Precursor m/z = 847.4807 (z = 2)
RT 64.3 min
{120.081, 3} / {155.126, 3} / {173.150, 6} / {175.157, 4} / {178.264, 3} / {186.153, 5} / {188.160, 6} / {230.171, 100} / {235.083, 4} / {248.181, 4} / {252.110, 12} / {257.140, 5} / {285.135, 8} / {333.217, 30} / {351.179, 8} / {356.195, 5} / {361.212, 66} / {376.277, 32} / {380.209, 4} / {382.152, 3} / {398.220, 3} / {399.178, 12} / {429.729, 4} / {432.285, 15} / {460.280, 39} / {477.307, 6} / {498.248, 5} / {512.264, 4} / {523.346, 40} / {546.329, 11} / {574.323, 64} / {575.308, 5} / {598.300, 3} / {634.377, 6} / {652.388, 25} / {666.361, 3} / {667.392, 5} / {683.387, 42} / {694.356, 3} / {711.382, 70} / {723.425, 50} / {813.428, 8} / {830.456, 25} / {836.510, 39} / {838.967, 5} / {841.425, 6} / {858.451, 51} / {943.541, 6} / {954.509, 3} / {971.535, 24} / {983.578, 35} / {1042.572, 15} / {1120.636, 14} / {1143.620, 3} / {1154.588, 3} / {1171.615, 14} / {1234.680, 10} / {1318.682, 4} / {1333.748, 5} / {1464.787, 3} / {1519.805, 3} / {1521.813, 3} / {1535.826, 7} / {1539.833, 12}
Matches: {"(+229.16)-MVNHFIAEFK(+229.16)": "99%"}
PTMs: a TMT 6/10/11-plex tag on the N-terminus and a TMT 6/10/11-plex tag on K10; Molecular formula: C74[13C]8H126N16[15N]2O18S; Calculated mass: 1692.9427 Da; Bond coverage: 9 of 9; Order taken from the database: none
Peak assignments:
- 376.277: y1
- 523.346: y2
- 652.388: y3
- 723.425: y4
- 836.510: y5
- 983.578: y6
- 1120.636: y7
- 1234.680: y8
- 1333.748: y9
- 361.212: b1
- 460.280: b2
- 574.323: b3
- 711.382: b4
- 858.451: b5
- 429.729: b5 2+
- 971.535: b6
- 1042.572: b7
- 1171.615: b8
- 1318.682: b9
- 634.377: y3-H2O
- 694.356: b4-NH3
- 841.425: b5-NH3
- 954.509: b6-NH3
- 1154.588: b8-NH3
- 333.217: a1
- 432.285: a2
- 546.329: a3
- 683.387: a4
- 830.456: a5
- 943.541: a6
- 1143.620: a8
- 838.967: parent-NH3 2+
- 252.110: internal-NH
- 257.140: internal-HF-CO
- 285.135: internal-HF
- 351.179: internal-VNH
- 398.220: internal-HFI
- 399.178: internal-NHF
- 498.248: internal-VNHF
- 512.264: internal-NHFI
- 120.081: imm. F
- 230.171: intact tag

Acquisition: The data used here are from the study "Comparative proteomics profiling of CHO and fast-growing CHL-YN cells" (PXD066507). Sample origin: Cricetulus griseus. Sample details: tmt channels: CHO-K1-IgG cells, CHL-YN-IgG cells, lung tissue (triplicates); fraction: 24. Proteins were digested with trypsin. Run on Orbitrap Fusion Lumos, fragmented with HCD.